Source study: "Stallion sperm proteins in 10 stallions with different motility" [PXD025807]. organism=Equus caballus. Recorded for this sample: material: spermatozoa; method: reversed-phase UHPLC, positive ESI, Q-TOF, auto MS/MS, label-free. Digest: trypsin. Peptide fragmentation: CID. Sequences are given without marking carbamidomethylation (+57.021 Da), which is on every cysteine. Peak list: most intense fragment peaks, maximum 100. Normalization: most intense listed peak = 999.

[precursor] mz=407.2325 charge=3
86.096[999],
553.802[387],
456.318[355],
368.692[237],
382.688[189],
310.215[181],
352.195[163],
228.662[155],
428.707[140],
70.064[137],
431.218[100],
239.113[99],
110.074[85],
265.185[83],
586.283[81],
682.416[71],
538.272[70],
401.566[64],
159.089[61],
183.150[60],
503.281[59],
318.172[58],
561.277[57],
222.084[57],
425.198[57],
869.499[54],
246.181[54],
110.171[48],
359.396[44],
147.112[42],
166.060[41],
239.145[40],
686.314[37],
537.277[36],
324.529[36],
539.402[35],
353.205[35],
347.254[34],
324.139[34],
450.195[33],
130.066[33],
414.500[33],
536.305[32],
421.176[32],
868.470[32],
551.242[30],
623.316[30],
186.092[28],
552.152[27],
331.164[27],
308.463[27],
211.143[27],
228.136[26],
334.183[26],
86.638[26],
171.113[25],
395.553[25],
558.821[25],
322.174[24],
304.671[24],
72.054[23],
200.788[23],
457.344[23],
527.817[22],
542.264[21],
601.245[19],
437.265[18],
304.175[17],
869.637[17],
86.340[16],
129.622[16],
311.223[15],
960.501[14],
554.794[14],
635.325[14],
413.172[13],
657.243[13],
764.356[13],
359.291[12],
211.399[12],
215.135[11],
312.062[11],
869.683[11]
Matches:
* ITHWPEPIVK 0.99
Modified residues: none
Share of listed intensity explained: 59%
Bonds covered: 9 of 9
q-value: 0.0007
Observed mass: 1218.676 Da
Matched peaks:
70.064  imm(P)
86.096  imm(L/I)
110.074  imm(H)
147.112  y1
159.089  imm(W)
183.150  int PI-CO
211.143  int PI
215.135  b2
228.662  y4++
239.113  int TH
246.181  y2
318.172  b5++
334.183  b3-H2O
352.195  b3
382.688  b6++
431.218  b7++
456.318  y4
503.281  y8++
536.305  int PEPIV
538.272  b4
553.802  y9++
635.325  b5
682.416  y6